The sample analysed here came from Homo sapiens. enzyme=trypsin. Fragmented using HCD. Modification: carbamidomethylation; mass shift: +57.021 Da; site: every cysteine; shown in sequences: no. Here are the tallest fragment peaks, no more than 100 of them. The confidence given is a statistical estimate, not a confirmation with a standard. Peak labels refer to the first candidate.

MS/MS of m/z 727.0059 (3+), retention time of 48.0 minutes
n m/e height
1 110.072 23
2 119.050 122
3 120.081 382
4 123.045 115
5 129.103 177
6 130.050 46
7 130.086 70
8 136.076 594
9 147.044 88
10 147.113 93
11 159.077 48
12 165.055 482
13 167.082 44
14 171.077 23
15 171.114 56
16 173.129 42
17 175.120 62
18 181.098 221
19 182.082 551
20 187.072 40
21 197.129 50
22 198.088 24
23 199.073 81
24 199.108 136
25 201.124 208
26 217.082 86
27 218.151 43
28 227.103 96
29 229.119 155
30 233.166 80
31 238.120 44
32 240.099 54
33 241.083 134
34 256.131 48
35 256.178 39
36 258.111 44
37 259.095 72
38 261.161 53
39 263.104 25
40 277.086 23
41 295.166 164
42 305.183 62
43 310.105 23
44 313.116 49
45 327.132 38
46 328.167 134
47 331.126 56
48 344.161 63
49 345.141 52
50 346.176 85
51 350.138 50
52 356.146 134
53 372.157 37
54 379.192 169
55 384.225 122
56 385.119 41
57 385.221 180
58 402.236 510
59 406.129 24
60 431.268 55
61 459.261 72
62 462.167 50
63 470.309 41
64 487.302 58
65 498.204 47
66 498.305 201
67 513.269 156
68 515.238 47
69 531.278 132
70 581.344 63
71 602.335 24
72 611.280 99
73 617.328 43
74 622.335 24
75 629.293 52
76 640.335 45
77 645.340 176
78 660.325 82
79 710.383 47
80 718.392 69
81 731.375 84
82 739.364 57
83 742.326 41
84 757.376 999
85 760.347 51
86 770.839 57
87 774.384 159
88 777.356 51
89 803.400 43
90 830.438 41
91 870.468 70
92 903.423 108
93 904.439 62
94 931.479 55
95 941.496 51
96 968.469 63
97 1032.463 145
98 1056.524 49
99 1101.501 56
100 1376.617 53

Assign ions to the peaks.
- 129.103: y1-H2O
- 130.086: y1-NH3
- 147.113: y1
- 201.124: y2-NH3
- 218.151: y2
- 238.120: int. PSA-H2O
- 256.131: int. PSA
- 258.111: int. ADA
- 305.183: y3
- 331.126: int. GSAD
- 345.141: int. SADA
- 356.146: int. PEE
- 379.192: y7^2
- 384.225: y4-H2O
- 402.236: y4
- 513.269: y5-H2O
- 531.278: y5
- 629.293: b6-NH3
- 660.325: y6
- 739.364: y7-H2O
- 757.376: y7
- 760.347: b7-NH3
- 870.468: y8
- 941.496: y9
- 1056.524: y10

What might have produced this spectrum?
NGM(ox)TLLMMGSADALPEEPSAK (strong, 90%); or NGMTLLM(ox)MGSADALPEEPSAK (very weak, 5%)
These differ only in where the modification sits.

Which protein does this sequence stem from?
Ubiquitin carboxyl-terminal hydrolase 14 (USP14, P54578), residues 65 to 85.

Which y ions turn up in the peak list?
y1, y2, y3, y4, y5, y6, y7, y8, y9 and y10.

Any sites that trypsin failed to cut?
It has none.

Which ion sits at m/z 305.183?
That's y3 at m/z 305.183, in other words the last 3 residues (SAK), charge 1+.